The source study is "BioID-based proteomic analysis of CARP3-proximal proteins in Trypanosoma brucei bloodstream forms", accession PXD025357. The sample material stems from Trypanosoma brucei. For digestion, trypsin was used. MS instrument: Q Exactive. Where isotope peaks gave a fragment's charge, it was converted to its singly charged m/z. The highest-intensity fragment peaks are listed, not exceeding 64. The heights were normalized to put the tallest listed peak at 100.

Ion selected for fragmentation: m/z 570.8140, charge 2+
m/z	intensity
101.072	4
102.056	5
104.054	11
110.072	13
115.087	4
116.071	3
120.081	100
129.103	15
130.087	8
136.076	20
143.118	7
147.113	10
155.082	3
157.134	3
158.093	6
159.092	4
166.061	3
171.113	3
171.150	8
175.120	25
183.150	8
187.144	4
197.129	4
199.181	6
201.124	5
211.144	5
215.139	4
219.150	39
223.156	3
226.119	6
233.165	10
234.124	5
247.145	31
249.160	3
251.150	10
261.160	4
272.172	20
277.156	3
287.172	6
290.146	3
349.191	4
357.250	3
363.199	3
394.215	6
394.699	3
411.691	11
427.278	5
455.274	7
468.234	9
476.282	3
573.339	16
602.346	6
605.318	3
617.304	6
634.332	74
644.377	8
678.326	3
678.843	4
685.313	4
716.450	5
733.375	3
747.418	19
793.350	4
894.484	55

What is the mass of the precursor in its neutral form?
M = (m/z − 1.00728) × 2 = 1139.613 Da.

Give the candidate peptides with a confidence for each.
FVFLPQSFR
Assignment confidence: almost certain

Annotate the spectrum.
immonium Q 101.072, immonium F 120.081, y1-NH3 158.093, y1 175.120, internal LP-CO 183.150, internal LP 211.144, a2 219.150, internal PQ 226.119, internal FL-CO 233.165, b2 247.145, internal FL 261.160, b3 394.215, y5-NH3 617.304, y5 634.332, y6 747.418, y7 894.484